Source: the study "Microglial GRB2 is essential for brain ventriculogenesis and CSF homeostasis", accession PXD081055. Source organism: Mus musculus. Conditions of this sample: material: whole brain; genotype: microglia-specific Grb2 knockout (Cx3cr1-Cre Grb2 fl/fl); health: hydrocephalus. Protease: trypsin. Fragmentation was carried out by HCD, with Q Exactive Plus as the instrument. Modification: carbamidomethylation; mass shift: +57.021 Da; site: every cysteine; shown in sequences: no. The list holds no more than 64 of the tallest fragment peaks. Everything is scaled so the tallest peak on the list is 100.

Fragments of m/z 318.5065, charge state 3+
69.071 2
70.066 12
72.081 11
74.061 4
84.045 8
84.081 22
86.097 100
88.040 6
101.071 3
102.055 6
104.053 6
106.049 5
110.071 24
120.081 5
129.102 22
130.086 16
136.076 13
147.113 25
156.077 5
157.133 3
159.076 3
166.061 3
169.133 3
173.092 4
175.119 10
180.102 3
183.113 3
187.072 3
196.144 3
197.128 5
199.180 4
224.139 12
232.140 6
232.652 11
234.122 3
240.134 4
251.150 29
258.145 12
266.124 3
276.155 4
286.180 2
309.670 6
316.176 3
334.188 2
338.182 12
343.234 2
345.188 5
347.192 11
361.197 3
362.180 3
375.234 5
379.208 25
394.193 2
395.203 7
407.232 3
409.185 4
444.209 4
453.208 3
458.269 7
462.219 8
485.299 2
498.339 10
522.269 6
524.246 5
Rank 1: LHQLDAEK, near certain, 99%
Molecular formula: C41H68N12O14 | Monoisotopic mass: 952.4978 Da | Matched intensity: 60% | Bond coverage: 6 of 7
Peak annotations:
m/z 147.113: y1
m/z 74.061: y1++
m/z 276.155: y2
m/z 347.192: y3
m/z 462.219: y4
m/z 251.150: b2
m/z 379.208: b3
m/z 129.102: y1-H2O
m/z 130.086: y1-NH3
m/z 258.145: y2-H2O
m/z 444.209: y4-H2O
m/z 361.197: b3-H2O
m/z 362.180: b3-NH3
m/z 159.076: DA-CO internal
m/z 187.072: DA internal
m/z 266.124: HQ internal
m/z 84.045: imm. E-H2O
m/z 84.081: imm. K-NH3
m/z 86.097: imm. L/I
m/z 88.040: imm. D
m/z 101.071: imm. Q
m/z 102.055: imm. E
m/z 110.071: imm. H